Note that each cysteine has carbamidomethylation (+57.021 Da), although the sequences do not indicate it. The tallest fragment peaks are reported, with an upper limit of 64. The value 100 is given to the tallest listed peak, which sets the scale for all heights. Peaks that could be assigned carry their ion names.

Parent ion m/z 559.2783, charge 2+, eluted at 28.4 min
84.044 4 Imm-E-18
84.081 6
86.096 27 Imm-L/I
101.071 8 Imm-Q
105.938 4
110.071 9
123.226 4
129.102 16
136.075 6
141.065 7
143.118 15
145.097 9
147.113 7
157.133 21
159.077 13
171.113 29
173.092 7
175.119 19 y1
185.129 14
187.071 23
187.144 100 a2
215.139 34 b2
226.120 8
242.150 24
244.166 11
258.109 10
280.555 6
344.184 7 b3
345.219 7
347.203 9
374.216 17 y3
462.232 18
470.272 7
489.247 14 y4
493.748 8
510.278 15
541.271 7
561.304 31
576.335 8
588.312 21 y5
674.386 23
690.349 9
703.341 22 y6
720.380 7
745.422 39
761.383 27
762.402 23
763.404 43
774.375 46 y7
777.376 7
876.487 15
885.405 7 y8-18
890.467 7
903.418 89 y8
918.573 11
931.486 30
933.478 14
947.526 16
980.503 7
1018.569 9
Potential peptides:
1. TLEADVDQAR - 99%
Modified residues: none
Chemical formula: C45H76N14O19
Mass error: +0.8 ppm
Share of listed intensity explained: 39%
Backbone bonds with an ion: 7 of 9
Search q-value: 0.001
Protein match: Microtubule-associated protein RP/EB family, putative (TGME49_227650, S8G6B6)
Residues: 271-280
Protein's organism: Toxoplasma gondii
Measured neutral mass: 1116.542 Da
Stretches of unproven order: T1-L2, Q8-A9

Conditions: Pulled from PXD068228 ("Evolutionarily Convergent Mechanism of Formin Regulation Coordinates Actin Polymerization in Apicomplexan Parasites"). Sampled organism(s): Toxoplasma gondii ME49. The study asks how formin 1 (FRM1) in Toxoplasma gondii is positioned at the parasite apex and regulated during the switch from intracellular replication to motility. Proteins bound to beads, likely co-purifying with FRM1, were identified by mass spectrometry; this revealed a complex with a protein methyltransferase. The sample: strain: ME49; extract: in-gel tryptic digest. The protein sample was treated with trypsin for digestion. MS used: Orbitrap Eclipse.